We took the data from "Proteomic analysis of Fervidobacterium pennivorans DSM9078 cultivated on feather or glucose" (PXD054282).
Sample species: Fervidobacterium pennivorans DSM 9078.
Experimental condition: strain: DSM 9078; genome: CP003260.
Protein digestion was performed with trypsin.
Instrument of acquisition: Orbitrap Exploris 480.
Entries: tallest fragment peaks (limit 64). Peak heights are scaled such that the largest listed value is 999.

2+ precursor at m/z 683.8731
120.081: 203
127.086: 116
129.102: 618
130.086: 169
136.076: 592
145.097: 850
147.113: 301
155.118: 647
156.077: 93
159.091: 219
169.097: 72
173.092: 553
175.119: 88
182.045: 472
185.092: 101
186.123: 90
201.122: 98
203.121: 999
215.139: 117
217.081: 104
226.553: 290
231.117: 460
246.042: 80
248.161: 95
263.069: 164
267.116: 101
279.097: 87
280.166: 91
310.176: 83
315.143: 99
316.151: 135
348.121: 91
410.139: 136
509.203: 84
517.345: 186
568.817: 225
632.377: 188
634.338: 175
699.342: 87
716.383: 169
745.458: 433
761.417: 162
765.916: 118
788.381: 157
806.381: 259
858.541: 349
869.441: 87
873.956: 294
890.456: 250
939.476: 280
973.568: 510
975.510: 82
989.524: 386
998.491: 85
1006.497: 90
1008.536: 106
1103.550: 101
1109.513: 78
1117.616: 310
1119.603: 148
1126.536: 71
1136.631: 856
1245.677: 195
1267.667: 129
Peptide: VMYDILDRITK (99%)
PTMs: none | Chemical formula: C61H103N15O18S | Calculated monoisotopic mass: 1365.7326 Da | Intensity explained: 44% | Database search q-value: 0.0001 | Species: Fervidobacterium pennivorans | Precursor neutral mass: 1365.732 Da
Annotation: y1-H2O (129.10) | y1-NH3 (130.09) | Imm-Y (136.08) | y1 (147.11) | a2 (203.12) | b2 (231.12) | y2 (248.16) | internal MYD (410.14) | b4 (509.20) | y4 (517.35) | y9²⁺ (568.82) | y5 (632.38) | y10²⁺ (634.34) | y6 (745.46) | y7 (858.54) | y8 (973.57) | b8 (1006.50) | y9 (1136.63) | y10 (1267.67)
Likely co-fragmented peptide: TAMSEVWQKVESIREEK, 3+, precursor 684.01. Ions: b2 (173.09) | y6 (761.42) | y7 (890.46) | y8 (989.52) | y9 (1117.62) | y10 (1245.68)